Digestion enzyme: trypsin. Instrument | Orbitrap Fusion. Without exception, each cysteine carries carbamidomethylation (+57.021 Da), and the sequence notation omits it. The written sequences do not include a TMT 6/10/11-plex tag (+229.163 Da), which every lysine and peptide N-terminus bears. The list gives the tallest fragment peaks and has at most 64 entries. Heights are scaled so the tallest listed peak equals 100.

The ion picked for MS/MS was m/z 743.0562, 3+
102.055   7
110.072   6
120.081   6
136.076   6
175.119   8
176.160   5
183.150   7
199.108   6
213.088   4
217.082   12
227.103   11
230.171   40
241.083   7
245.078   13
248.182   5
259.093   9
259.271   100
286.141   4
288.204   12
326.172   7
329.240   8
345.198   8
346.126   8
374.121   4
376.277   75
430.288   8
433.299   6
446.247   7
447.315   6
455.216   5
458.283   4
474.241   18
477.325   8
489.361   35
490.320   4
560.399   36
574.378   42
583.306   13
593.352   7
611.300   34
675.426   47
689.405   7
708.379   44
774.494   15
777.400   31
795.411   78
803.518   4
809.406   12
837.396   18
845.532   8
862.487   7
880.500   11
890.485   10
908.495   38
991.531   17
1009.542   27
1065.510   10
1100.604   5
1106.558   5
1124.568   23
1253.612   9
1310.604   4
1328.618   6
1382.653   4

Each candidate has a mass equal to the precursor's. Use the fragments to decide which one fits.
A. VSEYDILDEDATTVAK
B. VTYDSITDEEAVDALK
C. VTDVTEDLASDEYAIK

B, that is, VTYDSITDEEAVDALK. Matched b and y ions: 4 for A, 16 for B and 5 for C.

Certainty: 90%
Fragment annotation: E immonium (102.055) | Y immonium (136.076) | internal TD (217.082) | intact tag (230.171) | internal EE-H2O (241.083) | internal DE (245.078) | internal EE (259.093) | internal AVD (286.141) | b1 (329.240) | internal TDE (346.126) | internal DEE (374.121) | y1 (376.277) | b2 (430.288) | y2 (489.361) | y3 (560.399) | b3 (593.352) | y4 (675.426) | b4 (708.379) | y5 (774.494) | b5-H2O (777.400) | b5 (795.411) | y13-NH3++ (809.406) | y6 (845.532) | a6 (880.500) | b6-H2O (890.485) | b6 (908.495) | b7-H2O (991.531) | b7 (1009.542) | b8-H2O (1106.558) | b8 (1124.568) | b9 (1253.612) | b10 (1382.653)